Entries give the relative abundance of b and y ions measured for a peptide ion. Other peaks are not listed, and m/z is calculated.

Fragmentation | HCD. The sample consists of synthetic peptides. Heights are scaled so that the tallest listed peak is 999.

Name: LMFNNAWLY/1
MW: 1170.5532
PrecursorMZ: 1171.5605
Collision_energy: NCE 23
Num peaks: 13
245.132 12 b2
295.165 6 y2
392.200 15 b3
481.245 53 y3
506.243 43 b4
620.286 165 b5
666.325 42 y5
691.323 690 b6
780.367 62 y6
877.403 951 b7
927.436 133 y7
990.487 999 b8
1058.476 10 y8

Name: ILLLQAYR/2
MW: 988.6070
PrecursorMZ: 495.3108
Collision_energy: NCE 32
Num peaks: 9
175.119 182 y1
227.175 817 b2
325.685 60 y5++
340.259 77 b3
409.219 93 y3
537.278 314 y4
650.362 760 y5
763.446 999 y6
876.530 300 y7

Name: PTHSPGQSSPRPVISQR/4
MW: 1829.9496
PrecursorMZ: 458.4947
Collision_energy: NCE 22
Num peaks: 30
175.119 18 y1
212.103 25 b4++
252.150 11 y4++
289.140 91 b6++
318.194 30 y8+++
336.167 28 b3
347.205 12 y9+++
353.169 364 b7++
376.216 30 y10+++
378.188 50 b11+++
390.210 82 y3
396.685 112 b8++
418.902 44 y11+++
423.199 122 b4
440.201 123 b9++
443.562 33 b13+++
470.260 304 y13+++
476.788 536 y8++
499.271 102 y14+++
503.294 21 y4
520.304 263 y9++
544.957 13 y15+++
563.820 999 y10++
577.273 52 b6
578.640 99 y16+++
627.849 144 y11++
656.360 102 y12++
664.839 54 b13++
699.415 15 y6
704.886 46 y13++

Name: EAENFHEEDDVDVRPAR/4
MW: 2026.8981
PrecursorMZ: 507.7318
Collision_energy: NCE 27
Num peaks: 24
175.119 8 y1
201.087 26 b2
250.159 5 y4++
299.693 999 y5++
330.130 6 b3
343.209 19 y3
357.206 62 y6++
406.741 203 y7++
464.254 105 y8++
479.895 346 y12+++
521.767 142 y9++
528.918 399 y13+++
566.933 539 y14+++
586.289 97 y10++
598.378 17 y5
609.947 346 y15+++
633.626 84 y16+++
650.810 220 y11++
658.257 6 b11++
719.339 72 y12++
792.874 16 y13++
986.385 5 b8
1101.412 21 b9
1216.439 7 b10

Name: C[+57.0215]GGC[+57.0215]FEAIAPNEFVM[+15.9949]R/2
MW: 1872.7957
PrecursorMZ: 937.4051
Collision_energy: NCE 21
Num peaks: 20
175.119 17 y1
275.081 11 b3
322.154 45 y2
421.223 37 y3
435.112 63 b4
568.291 46 y4
582.180 64 b5
711.223 159 b6
782.260 229 b7
800.368 11 y13++
811.377 11 y6
828.879 10 y14++
895.344 596 b8
908.429 888 y7
966.381 556 b9
979.467 999 y8
1092.551 207 y9
1163.588 199 y10
1292.630 90 y11
1439.699 43 y12

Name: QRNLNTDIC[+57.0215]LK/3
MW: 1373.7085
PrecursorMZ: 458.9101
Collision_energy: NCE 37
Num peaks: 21
147.113 400 y1
200.109 29 b3++
210.617 9 y3++
256.651 13 b4++
260.197 445 y2
267.159 71 y4++
285.167 245 b2
313.672 14 b5++
324.673 34 y5++
399.210 830 b3
420.228 999 y3
432.218 21 y7++
478.251 29 b8++
512.294 463 b4
533.312 500 y4
626.337 280 b5
648.339 295 y5
727.385 11 b6
749.386 136 y6
842.411 47 b7
863.429 24 y7

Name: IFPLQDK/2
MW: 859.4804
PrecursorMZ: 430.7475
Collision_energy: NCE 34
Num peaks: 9
147.113 100 y1
261.160 116 b2
262.140 133 y2
300.671 355 y5++
358.213 8 b3
390.198 256 y3
503.282 321 y4
600.335 999 y5
747.404 96 y6

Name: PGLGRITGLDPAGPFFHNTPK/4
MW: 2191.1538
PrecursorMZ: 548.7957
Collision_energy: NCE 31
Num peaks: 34
147.113 290 y1
155.081 198 b2
244.166 221 y2
268.166 58 b3
298.661 95 y5++
345.213 33 y3
348.214 44 b7++
372.195 86 y6++
376.724 34 b8++
404.877 146 y11+++
433.266 99 b9++
445.730 29 y7++
459.256 107 y4
490.780 999 b10++
494.256 319 y8++
522.767 370 y9++
539.306 166 b11++
558.285 66 y10++
574.825 145 b12++
596.315 246 y5
603.336 235 b13++
606.812 505 y11++
642.339 44 y18+++
650.339 86 b19+++
664.325 45 y12++
680.034 40 y19+++
699.041 227 y20+++
725.396 49 b15++
743.383 173 y6
865.525 74 b9
890.452 89 y7
980.552 202 b10
987.505 99 y8
1044.526 140 y9

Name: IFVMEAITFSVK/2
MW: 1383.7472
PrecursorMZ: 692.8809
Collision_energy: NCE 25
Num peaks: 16
147.113 47 y1
261.160 799 b2
333.213 49 y3
360.228 300 b3
480.282 82 y4
513.270 43 y9++
562.805 62 y10++
581.329 139 y5
620.311 47 b5
691.348 70 b6
694.413 171 y6
765.451 276 y7
894.493 480 y8
1025.534 807 y9
1124.602 999 y10
1271.670 125 y11

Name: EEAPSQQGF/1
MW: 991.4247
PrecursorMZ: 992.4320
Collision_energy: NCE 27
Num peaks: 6
351.166 72 y3
479.225 67 y4
642.273 135 b6
663.310 999 y6
734.347 291 y7
770.332 131 b7

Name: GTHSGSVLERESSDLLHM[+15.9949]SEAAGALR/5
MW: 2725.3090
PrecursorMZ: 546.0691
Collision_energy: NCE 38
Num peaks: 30
159.076 68 b2
175.119 353 y1
180.124 39 y3++
208.634 21 y4++
244.153 17 y5++
288.203 279 y2
296.135 124 b3
359.240 171 y3
383.167 61 b4
416.262 999 y4
440.189 12 b5
487.299 369 y5
496.249 10 y14+++
527.221 48 b6
558.336 123 y6
577.283 21 b11++
602.631 48 b17+++
620.307 29 y17+++
626.289 39 b7
651.643 59 b18+++
663.322 24 y18+++
664.315 16 b13++
680.653 34 b19+++
721.829 154 b14++
723.667 18 b20+++
739.373 32 b8
747.346 48 b21+++
774.410 30 y8
778.371 124 b15++
834.913 59 b16++